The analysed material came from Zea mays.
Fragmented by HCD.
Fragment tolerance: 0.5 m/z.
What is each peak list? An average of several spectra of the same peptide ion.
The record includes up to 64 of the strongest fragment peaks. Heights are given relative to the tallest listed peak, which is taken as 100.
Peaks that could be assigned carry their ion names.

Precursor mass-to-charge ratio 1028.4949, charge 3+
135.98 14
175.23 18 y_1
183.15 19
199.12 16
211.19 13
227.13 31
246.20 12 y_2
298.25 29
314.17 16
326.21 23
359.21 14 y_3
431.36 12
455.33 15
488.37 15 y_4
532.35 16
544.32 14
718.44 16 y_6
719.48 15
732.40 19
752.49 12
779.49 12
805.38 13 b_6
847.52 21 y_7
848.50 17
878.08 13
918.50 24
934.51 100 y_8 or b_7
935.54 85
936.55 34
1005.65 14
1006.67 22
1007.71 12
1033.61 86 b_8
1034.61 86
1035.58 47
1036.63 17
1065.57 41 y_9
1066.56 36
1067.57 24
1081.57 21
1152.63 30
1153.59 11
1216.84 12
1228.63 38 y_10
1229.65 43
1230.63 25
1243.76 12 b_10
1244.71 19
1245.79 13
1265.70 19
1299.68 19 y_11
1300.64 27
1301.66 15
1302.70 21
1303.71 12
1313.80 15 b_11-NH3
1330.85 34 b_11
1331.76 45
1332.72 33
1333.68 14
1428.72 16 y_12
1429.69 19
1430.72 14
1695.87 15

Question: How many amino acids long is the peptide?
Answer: Number of residues: 26.

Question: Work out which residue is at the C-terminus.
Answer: Arginine [R].

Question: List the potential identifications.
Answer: RLMQEFEVPLSPEVEAYMSETEELAR
Posterior probability: 0.99

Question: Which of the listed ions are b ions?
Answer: b6, b8, b10 and b11.

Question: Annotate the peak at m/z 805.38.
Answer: m/z 805.38, ion b_6, the first 6 residues (RLMQEF), charge 1+.